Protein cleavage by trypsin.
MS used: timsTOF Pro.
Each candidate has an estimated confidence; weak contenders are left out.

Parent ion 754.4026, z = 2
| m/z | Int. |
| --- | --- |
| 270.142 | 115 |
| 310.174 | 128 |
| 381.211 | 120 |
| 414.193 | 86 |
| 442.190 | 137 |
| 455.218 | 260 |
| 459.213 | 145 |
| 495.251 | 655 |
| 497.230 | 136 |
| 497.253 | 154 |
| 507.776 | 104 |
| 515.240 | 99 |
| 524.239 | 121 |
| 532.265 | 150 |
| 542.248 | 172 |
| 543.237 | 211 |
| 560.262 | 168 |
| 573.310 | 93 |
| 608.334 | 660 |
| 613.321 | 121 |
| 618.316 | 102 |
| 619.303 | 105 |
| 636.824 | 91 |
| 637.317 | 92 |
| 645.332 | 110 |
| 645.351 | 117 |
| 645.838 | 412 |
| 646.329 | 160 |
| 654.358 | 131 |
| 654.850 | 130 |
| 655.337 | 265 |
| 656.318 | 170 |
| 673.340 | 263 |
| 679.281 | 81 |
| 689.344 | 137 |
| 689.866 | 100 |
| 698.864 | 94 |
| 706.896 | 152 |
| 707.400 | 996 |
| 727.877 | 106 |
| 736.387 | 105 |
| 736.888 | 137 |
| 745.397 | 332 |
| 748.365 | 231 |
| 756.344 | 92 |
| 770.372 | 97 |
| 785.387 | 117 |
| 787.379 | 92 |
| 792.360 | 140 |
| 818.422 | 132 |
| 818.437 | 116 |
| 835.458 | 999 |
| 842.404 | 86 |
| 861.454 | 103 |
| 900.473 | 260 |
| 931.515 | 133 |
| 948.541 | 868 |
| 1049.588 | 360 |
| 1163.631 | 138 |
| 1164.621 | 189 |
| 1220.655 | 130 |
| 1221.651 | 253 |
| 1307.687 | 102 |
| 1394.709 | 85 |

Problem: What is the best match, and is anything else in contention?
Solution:
1. LSSGNTLQVLNAYK [99%]

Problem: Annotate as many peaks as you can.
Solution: y2 = 310.17, y3 = 381.21, y4 = 495.25, y5 = 608.33, y6 = 707.40, y7 = 835.46, y8 = 948.54, y9 = 1049.59, y10 = 1163.63, y11 = 1220.66, y12 = 1307.69, y13 = 1394.71, b5 = 459.21, b6 = 560.26, b7 = 673.34, b9 = 900.47, y7-NH3 = 818.44, y8-NH3 = 931.52, y10-H2O 2+ = 573.31, y12-H2O 2+ = 645.35, y12-NH3 2+ = 645.84, y13-NH3 2+ = 689.34, b3-H2O = 270.14, b5-NH3 = 442.19, b6-H2O = 542.25, b6-NH3 = 543.24, b7-H2O = 655.34, b7-NH3 = 656.32, a6 = 532.27, p-H2O 2+ = 745.40